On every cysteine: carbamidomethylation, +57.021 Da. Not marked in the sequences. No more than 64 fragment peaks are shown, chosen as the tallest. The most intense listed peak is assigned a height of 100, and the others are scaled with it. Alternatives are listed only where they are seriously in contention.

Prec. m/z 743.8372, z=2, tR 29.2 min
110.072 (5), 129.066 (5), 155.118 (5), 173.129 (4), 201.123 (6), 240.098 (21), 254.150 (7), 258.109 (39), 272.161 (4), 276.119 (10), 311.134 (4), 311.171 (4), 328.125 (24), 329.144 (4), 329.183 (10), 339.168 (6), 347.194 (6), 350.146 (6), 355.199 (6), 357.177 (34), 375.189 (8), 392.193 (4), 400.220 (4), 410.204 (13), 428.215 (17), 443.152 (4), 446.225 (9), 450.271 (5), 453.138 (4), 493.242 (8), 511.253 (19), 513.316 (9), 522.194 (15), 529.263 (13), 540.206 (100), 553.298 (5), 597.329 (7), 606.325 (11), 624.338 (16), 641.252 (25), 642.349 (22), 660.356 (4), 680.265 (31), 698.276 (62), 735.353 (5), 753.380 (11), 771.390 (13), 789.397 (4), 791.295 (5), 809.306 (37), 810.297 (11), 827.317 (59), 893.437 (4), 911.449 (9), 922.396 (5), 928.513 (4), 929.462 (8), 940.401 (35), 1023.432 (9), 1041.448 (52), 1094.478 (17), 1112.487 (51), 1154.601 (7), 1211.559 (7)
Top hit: SSTVATLQ(deam)GTPDHGD
Certainty: firm
Chemical formula: C60H95N17O27
Calculated monoisotopic mass: 1485.6583 Da
Precursor error: +1.0 ppm
Share of listed intensity explained: 78%
Bond coverage: 10 of 14
Organism: Homo sapiens
Ion assignments:
110.072 5 Imm-H
129.066 5 ?
155.118 5 ?
173.129 4 int. TV-CO
201.123 6 int. TV
240.098 21 ?
254.150 7 int. TVA-H2O
258.109 39 b3-H2O
272.161 4 int. TVA
276.119 10 b3
311.134 4 ?
311.171 4 ?
328.125 24 y3
329.144 4 ?
329.183 10 ?
339.168 6 ?
347.194 6 a4
350.146 6 int. PDH
355.199 6 ?
357.177 34 b4-H2O
375.189 8 b4
392.193 4 ?
400.220 4 ?
410.204 13 ?
428.215 17 b5-H2O
443.152 4 y4
446.225 9 b5
450.271 5 ?
453.138 4 ?
493.242 8 ?
511.253 19 ?
513.316 9 ?
522.194 15 y5-H2O
529.263 13 b6-H2O
540.206 100 y5
553.298 5 ?
597.329 7 ?
606.325 11 ?
624.338 16 ?
641.252 25 y6
642.349 22 b7-H2O
660.356 4 b7
680.265 31 y7-H2O
698.276 62 y7
735.353 5 ?
753.380 11 ?
771.390 13 b8-H2O
789.397 4 b8
791.295 5 ?
809.306 37 y8-H2O
810.297 11 y8-NH3
827.317 59 y8
893.437 4 ?
911.449 9 ?
922.396 5 y9-H2O
928.513 4 ?
929.462 8 b10-H2O
940.401 35 y9
1023.432 9 y10-H2O
1041.448 52 y10
1094.478 17 y11-H2O
1112.487 51 y11
1154.601 7 ?
1211.559 7 y12

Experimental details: Taxonomy: Homo sapiens. The peptide ions were fragmented by HCD.